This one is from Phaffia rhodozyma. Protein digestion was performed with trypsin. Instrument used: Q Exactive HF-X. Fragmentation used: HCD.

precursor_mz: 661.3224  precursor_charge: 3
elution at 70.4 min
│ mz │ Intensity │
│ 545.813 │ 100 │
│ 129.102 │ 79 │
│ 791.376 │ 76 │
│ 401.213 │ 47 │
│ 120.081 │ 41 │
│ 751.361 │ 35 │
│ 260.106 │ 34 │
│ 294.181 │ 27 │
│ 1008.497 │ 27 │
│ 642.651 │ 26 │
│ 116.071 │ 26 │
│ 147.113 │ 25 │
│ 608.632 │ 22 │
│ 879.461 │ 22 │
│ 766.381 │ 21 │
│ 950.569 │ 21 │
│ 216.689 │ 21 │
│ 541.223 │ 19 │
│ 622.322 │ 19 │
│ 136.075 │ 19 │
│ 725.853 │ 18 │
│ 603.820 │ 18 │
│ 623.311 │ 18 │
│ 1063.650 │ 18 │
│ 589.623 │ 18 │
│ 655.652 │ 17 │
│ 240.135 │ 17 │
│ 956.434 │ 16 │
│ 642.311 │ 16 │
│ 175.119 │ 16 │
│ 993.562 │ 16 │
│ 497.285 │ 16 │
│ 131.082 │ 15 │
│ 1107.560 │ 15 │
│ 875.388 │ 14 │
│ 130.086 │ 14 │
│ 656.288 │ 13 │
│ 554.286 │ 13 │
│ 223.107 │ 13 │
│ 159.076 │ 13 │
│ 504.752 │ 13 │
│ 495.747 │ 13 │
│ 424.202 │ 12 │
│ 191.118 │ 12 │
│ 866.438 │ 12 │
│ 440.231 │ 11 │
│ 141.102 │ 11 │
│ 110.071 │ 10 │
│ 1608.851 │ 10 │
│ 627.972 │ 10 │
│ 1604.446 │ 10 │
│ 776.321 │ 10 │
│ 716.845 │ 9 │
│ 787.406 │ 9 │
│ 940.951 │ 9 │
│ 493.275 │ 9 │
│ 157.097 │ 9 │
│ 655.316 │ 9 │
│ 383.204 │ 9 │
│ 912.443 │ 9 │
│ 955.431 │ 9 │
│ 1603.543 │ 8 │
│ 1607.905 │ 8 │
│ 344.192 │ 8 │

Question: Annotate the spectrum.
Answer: 147.113 [y1 +K], 294.181 [y2 +F], 493.275 [y4 +AQ], 622.322 [y5 +E], 751.361 [y6 +E], 879.461 [y7 +K], 440.231 [y7^2], 1008.497 [y8 +E], 504.752 [y8^2], 1107.560 [y9 +V], 554.286 [y9^2], 603.820 [y10^2 +V], 725.853 [y12^2 +ED], 791.376 [y13^2 +M], 912.443 [y14^2 +K(gg)], 608.632 [y14^3], 940.951 [y15^2 +G], 159.076 [b2 +TG], 401.213 [b3 +K(gg)], 776.321 [b6 +MED], 875.388 [b7 +V], 129.102 [y1-H2O], 130.086 [y1-NH3], 495.747 [y8-H2O^2], 716.845 [y12-H2O^2], 383.204 [b3-H2O], 131.082 [a2], 655.316 [precursor-H2O^3], 655.652 [precursor-NH3^3], 120.081 [immonium F]

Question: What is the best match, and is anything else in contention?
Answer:
1) TGK(gg)MEDVVEKEEAQFK (prob. 0.99)